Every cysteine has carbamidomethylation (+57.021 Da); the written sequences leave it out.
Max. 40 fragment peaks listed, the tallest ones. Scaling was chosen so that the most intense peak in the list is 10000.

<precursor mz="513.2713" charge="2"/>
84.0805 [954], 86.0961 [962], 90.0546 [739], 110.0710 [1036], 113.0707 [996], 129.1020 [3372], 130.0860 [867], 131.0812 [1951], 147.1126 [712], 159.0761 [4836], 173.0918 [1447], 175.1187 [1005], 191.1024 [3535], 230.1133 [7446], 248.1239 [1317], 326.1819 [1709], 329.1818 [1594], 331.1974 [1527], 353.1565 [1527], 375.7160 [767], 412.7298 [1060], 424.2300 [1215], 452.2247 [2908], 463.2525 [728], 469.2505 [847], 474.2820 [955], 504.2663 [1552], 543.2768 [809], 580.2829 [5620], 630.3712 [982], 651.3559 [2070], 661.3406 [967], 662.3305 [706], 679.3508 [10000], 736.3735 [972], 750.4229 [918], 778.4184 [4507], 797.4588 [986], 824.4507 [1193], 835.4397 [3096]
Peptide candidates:
  AGSHVQVVGTA (prob. 0.99)
Mods: none; Molecular formula: C43H72N14O15; Precursor mass error: -2.1 ppm; Termini: one end was not made by the enzyme; Stretches of unproven order: A1-H4
Ion assignments:
m/z 90.05: y1
m/z 110.07: H immonium
m/z 131.08: internal GT-28
m/z 159.08: internal GT
m/z 173.09: y2-18
m/z 191.10: y2
m/z 230.11: y3-18
m/z 248.12: y3
m/z 329.18: y4-18
m/z 353.16: b4
m/z 424.23: a5
m/z 452.22: b5
m/z 504.27: precursor-18^2
m/z 580.28: b6
m/z 651.36: a7
m/z 661.34: b7-18
m/z 662.33: b7-17
m/z 679.35: b7
m/z 750.42: a8
m/z 778.42: b8
m/z 835.44: b9

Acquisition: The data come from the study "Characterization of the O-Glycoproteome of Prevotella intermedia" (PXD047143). The material is from Prevotella intermedia ATCC 25611 = DSM 20706. Experimental condition: strain: ATCC 25611. The digest was prepared with trypsin. Recorded on Orbitrap Fusion Lumos.